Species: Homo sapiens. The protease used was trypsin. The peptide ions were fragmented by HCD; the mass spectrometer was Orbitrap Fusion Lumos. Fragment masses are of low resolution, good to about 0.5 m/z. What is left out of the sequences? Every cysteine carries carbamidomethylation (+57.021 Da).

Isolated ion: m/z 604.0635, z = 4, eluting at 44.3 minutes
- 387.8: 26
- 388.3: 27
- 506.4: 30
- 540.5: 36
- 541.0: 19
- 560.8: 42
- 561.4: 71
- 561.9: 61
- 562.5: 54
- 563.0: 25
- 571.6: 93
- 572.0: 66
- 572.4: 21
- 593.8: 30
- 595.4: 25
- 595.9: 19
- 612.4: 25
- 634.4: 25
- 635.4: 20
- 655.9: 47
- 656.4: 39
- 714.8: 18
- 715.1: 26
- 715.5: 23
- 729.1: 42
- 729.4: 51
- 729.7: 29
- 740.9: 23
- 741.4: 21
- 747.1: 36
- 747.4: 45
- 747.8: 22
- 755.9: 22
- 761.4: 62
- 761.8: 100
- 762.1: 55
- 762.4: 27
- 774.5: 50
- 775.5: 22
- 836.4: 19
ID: unidentified
Precursor neutral mass: 2412.225 Da